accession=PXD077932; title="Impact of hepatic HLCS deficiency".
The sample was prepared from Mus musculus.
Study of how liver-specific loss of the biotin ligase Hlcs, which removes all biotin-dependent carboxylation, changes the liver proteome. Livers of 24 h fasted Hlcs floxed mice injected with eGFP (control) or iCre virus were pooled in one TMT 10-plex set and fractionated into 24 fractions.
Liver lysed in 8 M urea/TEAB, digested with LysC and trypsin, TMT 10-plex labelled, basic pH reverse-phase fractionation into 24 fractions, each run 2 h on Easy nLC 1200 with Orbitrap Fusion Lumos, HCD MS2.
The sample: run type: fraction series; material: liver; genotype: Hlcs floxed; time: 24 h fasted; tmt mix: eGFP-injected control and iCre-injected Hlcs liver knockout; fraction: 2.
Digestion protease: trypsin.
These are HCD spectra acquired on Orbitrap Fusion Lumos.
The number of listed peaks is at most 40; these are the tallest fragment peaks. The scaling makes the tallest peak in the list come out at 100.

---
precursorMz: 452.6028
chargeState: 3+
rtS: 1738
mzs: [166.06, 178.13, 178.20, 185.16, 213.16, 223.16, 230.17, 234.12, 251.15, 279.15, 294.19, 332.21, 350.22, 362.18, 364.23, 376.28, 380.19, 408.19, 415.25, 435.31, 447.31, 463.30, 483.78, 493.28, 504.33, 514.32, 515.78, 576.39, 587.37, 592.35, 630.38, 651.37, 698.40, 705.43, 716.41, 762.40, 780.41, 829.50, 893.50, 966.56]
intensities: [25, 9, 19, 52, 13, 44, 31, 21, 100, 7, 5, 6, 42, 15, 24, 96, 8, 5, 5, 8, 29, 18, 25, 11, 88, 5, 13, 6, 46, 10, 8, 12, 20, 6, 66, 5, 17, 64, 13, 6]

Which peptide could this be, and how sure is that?
IVIHLEM(+15.99)GAK(+229.16) (99%)

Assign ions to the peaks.
376.28 y1, 504.33 y3, 716.41 y5-CH4SO, 829.50 y6-CH4SO, 185.16 a2, 587.37 y4-CH4SO, 350.22 int VIH, 230.17 whole tag, 447.31 y2, 483.78 y7-CH4SO^2+, 364.23 int IHL, 463.30 b4, 780.41 y5, 362.18 int HLE-H2O, 893.50 y6, 213.16 b2, 515.78 y7^2+, 651.37 y4, 493.28 int IHLE, 380.19 int HLE, 435.31 a4, 576.39 b5, 705.43 b6, 966.56 y7-CH4SO, 762.40 y5-H2O

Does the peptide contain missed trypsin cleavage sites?
Zero missed sites.

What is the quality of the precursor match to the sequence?
The calculated m/z comes out at 452.6021, for an error of +1.5 ppm.

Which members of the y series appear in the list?
y1, y2, y3, y4, y5, y6 and y7.